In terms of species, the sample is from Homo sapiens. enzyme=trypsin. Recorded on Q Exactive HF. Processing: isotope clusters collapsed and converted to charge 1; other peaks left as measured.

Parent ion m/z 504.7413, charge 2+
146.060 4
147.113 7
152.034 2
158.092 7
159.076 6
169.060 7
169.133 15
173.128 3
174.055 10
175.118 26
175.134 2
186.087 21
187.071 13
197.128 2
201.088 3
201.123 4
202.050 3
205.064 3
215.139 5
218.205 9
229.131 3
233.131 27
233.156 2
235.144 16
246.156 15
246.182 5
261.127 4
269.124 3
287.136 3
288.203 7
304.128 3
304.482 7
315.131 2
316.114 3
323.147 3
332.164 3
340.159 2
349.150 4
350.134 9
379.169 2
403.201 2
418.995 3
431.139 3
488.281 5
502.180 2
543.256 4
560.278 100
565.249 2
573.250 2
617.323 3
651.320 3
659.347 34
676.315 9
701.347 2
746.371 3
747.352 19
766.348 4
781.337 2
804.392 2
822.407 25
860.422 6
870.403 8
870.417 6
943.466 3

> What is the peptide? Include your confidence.
GEYNAADLR
Match confidence: 0.90

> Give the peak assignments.
y1 +R at 175.118; y2 +L at 288.203; y6 at 659.347; y7 +Y at 822.407; b2 +GE at 187.071; b3 +Y at 350.134; y1-NH3 at 158.092; y7-H2O at 804.392; b2-H2O at 169.060; a2 at 159.076; int YNA at 349.150

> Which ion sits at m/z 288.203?
You are looking at y2 at m/z 288.203, which corresponds to the last 2 residues (LR), charge 1+.